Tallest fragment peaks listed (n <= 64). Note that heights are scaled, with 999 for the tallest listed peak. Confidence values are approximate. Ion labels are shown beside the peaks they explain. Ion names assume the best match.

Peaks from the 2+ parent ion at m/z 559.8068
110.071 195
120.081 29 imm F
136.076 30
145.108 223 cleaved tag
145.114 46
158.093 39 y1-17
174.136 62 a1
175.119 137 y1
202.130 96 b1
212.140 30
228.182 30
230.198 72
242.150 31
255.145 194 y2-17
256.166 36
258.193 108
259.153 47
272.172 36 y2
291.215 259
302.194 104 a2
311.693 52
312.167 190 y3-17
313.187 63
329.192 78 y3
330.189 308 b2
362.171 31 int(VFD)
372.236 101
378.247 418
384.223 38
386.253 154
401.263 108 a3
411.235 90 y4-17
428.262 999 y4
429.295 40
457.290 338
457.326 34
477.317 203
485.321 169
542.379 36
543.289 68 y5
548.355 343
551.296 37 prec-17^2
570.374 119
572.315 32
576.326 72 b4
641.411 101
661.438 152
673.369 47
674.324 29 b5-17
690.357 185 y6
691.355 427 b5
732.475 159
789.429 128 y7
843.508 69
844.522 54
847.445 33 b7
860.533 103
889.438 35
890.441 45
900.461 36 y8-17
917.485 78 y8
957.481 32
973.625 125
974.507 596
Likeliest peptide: [iTRAQ4plex]-GQVFDVGPR
Posterior probability: 99%
Modified residues: an iTRAQ 4-plex tag on the N-terminus | Formula: C47[13C]3H79N14[15N]O14 | Precursor error: -1.0 ppm | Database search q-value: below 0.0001 | Observed mass: 1117.599 Da

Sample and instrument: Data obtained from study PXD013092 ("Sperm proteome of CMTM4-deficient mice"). Sample from Mus musculus. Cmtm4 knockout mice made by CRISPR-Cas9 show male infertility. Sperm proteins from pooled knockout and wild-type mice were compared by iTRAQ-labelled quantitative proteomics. Conditions of this sample: material: sperm; itraq mix: Cmtm4 knockout and wild type. Peptides were generated by digestion with trypsin. Spectrometer: Q Exactive.